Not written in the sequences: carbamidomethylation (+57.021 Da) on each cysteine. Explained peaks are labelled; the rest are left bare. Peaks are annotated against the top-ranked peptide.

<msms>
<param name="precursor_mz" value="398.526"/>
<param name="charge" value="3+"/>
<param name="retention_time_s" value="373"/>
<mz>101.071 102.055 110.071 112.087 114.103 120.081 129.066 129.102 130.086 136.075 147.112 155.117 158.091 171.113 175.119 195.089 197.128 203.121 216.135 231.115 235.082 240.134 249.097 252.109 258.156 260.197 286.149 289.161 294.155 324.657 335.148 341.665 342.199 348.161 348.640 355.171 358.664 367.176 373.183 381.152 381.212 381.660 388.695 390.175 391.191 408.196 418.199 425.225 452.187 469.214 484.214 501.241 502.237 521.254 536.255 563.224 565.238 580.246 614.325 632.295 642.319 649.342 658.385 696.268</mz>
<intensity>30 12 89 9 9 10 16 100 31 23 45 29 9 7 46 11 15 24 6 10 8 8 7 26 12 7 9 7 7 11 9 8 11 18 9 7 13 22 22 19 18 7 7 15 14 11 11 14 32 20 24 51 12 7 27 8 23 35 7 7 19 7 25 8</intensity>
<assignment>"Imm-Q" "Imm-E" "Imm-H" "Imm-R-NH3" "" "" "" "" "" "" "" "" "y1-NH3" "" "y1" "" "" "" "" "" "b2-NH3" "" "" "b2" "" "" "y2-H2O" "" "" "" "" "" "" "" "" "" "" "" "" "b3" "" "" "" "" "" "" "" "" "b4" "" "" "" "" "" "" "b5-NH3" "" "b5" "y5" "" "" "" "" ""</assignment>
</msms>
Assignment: HNEAQVNPER
Chance of being right: 0.98
Formula: C48H76N18O18; Calculated monoisotopic mass: 1192.5585 Da; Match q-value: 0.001; From protein: T-complex protein 1 subunit alpha (TCP1, P17987); Precursor neutral mass: 1192.556 Da; Peptide ends: one end was not made by the enzyme

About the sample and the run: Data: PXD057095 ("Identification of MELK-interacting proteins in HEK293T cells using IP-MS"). Sample origin: Homo sapiens. The study looks for actin-binding proteins that interact with the kinase MELK, which supports coronavirus infection by stabilising the actin cytoskeleton. HEK293T cells were transfected with FLAG-tagged MELK or an empty vector, and anti-FLAG co-immunoprecipitates were identified by mass spectrometry. Sample conditions: strain: HEK293T; material: cell lysate; extract: anti-FLAG immunoprecipitate, 3×FLAG peptide eluate; time: 48 h after transfection. The peptides come from proteins digested with trypsin. Run on Q Exactive HF, fragmented with HCD.